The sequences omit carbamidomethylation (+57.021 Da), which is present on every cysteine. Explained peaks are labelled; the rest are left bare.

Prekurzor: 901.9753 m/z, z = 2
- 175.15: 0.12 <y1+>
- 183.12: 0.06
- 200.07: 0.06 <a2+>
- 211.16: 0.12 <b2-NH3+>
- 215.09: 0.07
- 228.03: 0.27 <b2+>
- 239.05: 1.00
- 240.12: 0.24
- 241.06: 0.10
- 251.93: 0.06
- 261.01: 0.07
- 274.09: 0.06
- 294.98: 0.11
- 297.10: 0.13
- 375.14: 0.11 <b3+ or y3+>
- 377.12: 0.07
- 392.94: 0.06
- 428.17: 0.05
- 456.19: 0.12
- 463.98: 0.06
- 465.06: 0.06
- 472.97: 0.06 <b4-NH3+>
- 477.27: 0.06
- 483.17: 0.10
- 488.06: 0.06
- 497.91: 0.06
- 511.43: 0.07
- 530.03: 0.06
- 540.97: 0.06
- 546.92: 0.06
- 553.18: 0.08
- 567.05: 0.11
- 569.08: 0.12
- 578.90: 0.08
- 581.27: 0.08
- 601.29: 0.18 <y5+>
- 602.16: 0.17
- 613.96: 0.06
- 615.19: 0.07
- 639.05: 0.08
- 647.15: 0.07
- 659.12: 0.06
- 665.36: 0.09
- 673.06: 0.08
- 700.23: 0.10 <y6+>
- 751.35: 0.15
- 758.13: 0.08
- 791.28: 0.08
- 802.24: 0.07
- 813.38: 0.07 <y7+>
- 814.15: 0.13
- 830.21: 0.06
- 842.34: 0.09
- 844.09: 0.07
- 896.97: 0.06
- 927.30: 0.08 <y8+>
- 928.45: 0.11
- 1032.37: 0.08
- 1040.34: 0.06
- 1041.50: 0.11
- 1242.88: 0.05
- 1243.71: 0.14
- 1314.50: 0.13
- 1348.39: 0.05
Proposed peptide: LNFDASDLNIVPESIR
Est. probability: 99%
Next best: n/a
Calculated monoisotopic mass: 1801.9210 Da | Cleavages seen: 6 of 15 | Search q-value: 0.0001 | Source protein: Uncharacterized protein ORF76 (ORF76, F1D198) | Position in protein: 27-42 | Neutral mass: 1801.936 Da | Order not shown by the fragments: L1-N2, F3-L8, P12-I15

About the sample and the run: Species in the dataset: Vibrio cholerae O1 biovar El Tor str. N16961 and Vibrio phage ICP1_2006_E. Recorded for this sample: strain: ICP1_2006_Dha_E deltaCRISPR deltacas2-3; material: purified ICP1 virions; genotype: PLE-negative host; treatment: infection with ICP1_2006_Dha_E deltaCRISPR deltacas2-3 at MOI 2.5. Enzymatic digestion was performed using trypsin. Mass spectrometer Orbitrap Fusion Lumos, fragmentation HCD. Expect fragment mass errors of up to 0.5 m/z.